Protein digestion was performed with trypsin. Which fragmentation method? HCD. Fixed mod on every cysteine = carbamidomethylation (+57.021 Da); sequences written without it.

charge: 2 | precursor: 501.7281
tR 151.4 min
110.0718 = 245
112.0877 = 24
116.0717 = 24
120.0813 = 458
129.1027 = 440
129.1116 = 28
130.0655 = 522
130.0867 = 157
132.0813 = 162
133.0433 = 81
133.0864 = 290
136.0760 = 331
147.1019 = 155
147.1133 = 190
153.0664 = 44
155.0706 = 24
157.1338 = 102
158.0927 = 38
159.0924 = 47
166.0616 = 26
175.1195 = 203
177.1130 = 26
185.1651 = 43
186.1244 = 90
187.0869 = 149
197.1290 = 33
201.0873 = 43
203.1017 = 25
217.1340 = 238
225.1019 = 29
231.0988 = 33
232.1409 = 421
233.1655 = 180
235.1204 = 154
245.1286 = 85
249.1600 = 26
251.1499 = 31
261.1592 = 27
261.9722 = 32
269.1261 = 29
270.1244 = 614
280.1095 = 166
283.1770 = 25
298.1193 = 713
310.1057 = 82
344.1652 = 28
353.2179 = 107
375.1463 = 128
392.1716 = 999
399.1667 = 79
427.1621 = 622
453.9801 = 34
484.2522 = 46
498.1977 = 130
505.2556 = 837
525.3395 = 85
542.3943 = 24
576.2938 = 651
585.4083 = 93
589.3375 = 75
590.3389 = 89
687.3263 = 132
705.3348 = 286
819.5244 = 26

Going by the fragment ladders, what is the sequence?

At charge 2+, a precursor m/z of 501.7281 gives a neutral mass of 1001.442 Da.

Reading from the C-terminal end, the y series starts at water plus a proton (19.018):
y1 175.1195: +156.1017 = R
y2 232.1409: +57.0214 = G
y3 392.1716: +160.0307 = C(+57.02)
y4 505.2556: +113.0840 = L/I
y5 576.2938: +71.0382 = A
y6 705.3348: +129.0410 = E
What is left from the last y ion to MH+: 297.11 = a gap (residues unknown)

b series | from N-terminus | start H+ (1.007):
b? 298.1193: +297.1120 = a gap (residues unknown)
b? 427.1621: +129.0428 = E
b? 498.1977: +71.0356 = A

Result: <gap 297.1120>EALCGR, incomplete where a mass is shown. Each L may be isoleucine.

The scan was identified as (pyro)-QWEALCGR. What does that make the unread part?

The gap of 297.1120 is (pyro)-QW, calculated 297.111.
Whole peptide: calculated 1001.439 Da, measured 1001.442.

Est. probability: 99%
Marked peaks:
  175.1195 y1
  232.1409 y2
  392.1716 y3
  505.2556 y4
  576.2938 y5
  705.3348 y6
  298.1193 b2
  427.1621 b3
  498.1977 b4
  158.0927 y1-NH3
  375.1463 y3-NH3
  687.3263 y6-H2O
  344.1652 y6-H2O²⁺
  280.1095 b2-H2O
  270.1244 a2
  399.1667 a3
  201.0873 internal-EA
  112.0877 imm R-NH3
  133.0433 imm C(cam)
  159.0924 imm W